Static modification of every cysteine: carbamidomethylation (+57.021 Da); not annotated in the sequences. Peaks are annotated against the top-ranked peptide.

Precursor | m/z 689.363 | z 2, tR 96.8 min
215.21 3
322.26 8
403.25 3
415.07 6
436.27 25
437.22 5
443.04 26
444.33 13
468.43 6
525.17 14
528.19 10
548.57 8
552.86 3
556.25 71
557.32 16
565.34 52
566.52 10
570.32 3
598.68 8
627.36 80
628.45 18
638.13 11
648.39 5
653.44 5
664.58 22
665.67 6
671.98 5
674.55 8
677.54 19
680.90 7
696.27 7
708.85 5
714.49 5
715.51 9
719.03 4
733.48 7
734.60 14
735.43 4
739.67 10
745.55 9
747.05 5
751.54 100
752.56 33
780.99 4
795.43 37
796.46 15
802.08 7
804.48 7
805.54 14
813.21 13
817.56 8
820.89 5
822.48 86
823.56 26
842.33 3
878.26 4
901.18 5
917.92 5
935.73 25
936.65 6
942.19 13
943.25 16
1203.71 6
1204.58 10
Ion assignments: 322.26 (y2) | 436.27 (y3) | 565.34 (y4) | 664.58 (y5) | 751.54 (y6) | 822.48 (y7) | 935.73 (y8) | 468.43 (y8(2+)) | 525.17 (y9(2+)) | 443.04 (b4) | 556.25 (b5) | 627.36 (b6) | 714.49 (b7) | 1203.71 (b11) | 733.48 (y6-H2O) | 804.48 (y7-H2O) | 805.54 (y7-NH3) | 696.27 (b7-H2O) | 795.43 (b8-H2O) | 528.19 (a5) | 437.22 (y3 13C) | 557.32 (b5 13C) | 566.52 (y4 13C) | 628.45 (b6 13C) | 665.67 (y5 13C) | 752.56 (y6 13C) | 823.56 (y7 13C) | 936.65 (y8 13C)
Suggested sequence: [Gln->pyro-Glu]-QAFLLASVENFR
Estimated confidence: 99%
Bond coverage: 9 of 11
Precursor neutral mass: 1376.711 Da
Order not fixed by the main ion series: Q1-F3

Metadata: The enzyme used for digestion was trypsin. These are CID spectra acquired on LTQ Orbitrap. Fragment m/z values are accurate only to about 0.5.